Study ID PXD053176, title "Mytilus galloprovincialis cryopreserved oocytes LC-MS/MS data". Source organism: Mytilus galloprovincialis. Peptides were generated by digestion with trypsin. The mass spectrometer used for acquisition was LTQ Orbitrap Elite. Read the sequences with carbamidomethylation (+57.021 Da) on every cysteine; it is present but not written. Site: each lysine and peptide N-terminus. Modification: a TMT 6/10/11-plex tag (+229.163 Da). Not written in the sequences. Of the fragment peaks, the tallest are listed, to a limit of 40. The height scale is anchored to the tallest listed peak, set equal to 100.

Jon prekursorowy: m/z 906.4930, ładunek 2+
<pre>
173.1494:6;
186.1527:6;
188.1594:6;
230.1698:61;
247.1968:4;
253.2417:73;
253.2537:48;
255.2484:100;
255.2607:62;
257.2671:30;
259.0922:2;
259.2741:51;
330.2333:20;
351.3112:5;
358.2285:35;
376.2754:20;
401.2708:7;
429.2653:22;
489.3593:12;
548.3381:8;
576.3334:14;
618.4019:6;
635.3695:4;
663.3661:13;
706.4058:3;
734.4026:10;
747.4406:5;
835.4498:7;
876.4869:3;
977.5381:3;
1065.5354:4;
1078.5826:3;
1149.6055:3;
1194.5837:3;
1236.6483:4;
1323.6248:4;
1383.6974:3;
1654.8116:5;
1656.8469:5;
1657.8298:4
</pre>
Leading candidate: QAFSATTEEEIK [near certain]
Modifications: only the fixed ones; Chemical formula: C74[13C]8H132N16[15N]2O27; Mass error: -0.2 ppm
Peaks accounted for: whole tag = 230.17 | a1 = 330.23 | b1 = 358.23 | y1 = 376.28 | a2 = 401.27 | b2 = 429.27 | y2 = 489.36 | a3 = 548.34 | b3 = 576.33 | y3 = 618.40 | a4 = 635.37 | b4 = 663.37 | a5 = 706.41 | b5 = 734.40 | y4 = 747.44 | b6 = 835.45 | y5 = 876.49 | y6 = 977.54 | b8 = 1065.54 | y7 = 1078.58 | b9 = 1194.58 | y9 = 1236.65 | b10 = 1323.62